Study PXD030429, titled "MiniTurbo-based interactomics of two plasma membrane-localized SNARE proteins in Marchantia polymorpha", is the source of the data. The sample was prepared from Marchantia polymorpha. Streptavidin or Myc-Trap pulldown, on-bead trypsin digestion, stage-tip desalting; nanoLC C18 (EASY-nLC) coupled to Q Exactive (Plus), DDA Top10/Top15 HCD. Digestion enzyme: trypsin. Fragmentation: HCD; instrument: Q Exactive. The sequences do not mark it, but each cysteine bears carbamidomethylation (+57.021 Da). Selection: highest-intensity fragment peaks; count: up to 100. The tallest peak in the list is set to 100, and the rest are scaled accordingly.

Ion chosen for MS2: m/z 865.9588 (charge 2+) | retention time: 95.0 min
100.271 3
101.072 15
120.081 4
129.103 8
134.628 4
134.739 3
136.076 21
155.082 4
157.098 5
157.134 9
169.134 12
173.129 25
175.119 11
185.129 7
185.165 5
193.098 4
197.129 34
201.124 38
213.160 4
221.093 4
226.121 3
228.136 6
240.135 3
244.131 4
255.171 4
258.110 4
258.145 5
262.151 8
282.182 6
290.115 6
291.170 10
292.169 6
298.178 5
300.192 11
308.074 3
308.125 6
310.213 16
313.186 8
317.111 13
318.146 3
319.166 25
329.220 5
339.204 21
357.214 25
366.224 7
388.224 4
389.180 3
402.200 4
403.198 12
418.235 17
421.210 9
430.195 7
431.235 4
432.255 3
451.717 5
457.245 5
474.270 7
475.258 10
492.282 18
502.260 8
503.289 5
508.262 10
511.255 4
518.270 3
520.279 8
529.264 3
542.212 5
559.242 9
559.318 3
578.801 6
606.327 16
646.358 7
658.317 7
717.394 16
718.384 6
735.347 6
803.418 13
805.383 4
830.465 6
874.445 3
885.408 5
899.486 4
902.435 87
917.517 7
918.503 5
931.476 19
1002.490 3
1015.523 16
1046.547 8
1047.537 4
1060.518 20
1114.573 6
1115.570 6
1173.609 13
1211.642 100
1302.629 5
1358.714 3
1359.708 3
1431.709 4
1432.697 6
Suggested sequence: SLVGYPVLPTGENGATR
Estimated confidence: confident, 99%
Alternatives: none in contention
Chemical formula: C76H123N21O25
Calculated monoisotopic mass: 1729.8999 Da
Precursor mass error: +1.8 ppm
Backbone bonds with an ion: 10 of 16
From protein: dynamin GTPase (AXG93_1838s1110, A0A176WGT2)
Protein positions: 54-70
Peptide ends: one end was not made by the enzyme
Order not shown by the fragments: S1-L2, T10-E12, N13-T16
Peak assignments:
- 175.119: y1
- 518.270: y5
- 805.383: y8
- 403.198: y8^2
- 902.435: y9
- 451.717: y9^2
- 1015.523: y10
- 508.262: y10^2
- 1114.573: y11
- 1211.642: y12
- 606.327: y12^2
- 1431.709: y14
- 201.124: b2
- 300.192: b3
- 357.214: b4
- 520.279: b5
- 885.408: y9-NH3
- 282.182: b3-H2O
- 339.204: b4-H2O
- 502.260: b5-H2O
- 173.129: a2
- 329.220: a4
- 492.282: a5
- 129.103: int(VG-CO)
- 157.098: int(VG)
- 169.134: int(PV-CO)
- 185.165: int(LV-CO)
- 193.098: int(GY-CO)
- 197.129: int(PV)
- 213.160: int(LV)
- 221.093: int(GY)
- 310.213: int(PVL)
- 318.146: int(GYP)
- 136.076: imm Y
- 1115.570: y11 13C